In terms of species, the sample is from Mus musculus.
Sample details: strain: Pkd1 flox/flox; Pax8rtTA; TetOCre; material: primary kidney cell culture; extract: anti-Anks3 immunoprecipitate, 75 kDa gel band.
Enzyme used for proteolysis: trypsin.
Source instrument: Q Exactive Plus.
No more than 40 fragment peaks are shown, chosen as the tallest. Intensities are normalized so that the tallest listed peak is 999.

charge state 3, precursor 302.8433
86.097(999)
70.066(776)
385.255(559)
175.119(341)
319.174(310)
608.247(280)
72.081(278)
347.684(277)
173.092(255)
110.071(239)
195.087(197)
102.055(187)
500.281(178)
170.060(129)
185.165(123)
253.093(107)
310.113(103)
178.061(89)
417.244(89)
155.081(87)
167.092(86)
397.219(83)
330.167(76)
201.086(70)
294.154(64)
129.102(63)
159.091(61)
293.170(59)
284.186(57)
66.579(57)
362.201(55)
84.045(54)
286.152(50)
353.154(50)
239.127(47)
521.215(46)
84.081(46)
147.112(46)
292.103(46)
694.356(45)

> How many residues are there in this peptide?
Length: 8 residues.

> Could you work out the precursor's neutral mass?
Neutral mass: 905.508 Da; formula: (m/z − 1.00728) × 3.

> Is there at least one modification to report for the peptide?
No modification to report.

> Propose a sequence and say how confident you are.
LVGHDPLR
Probability correct: 99%

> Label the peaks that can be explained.
imm. P: 70.066
imm. V: 72.081
imm. L/I: 86.097
imm. H: 110.071
int GH-CO: 167.092
y1: 175.119
a2: 185.165
int GH: 195.087
int HD: 253.093
int VGH: 294.154
int GHD: 310.113
y5++: 319.174
y6++: 347.684
y3: 385.255
y7++: 397.219
y4: 500.281
y6: 694.356

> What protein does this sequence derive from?
Small ribosomal subunit protein mS39 (Ptcd3, Q14C51), residues 447 to 454.

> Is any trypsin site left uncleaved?
The peptide contains none.

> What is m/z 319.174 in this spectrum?
The ion y5++ accounts for m/z 319.174: the last 5 residues (HDPLR), charge 2+.

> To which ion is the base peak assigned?
The annotation at m/z 86.097 is imm. L/I, which stands for the immonium ion of leucine or isoleucine.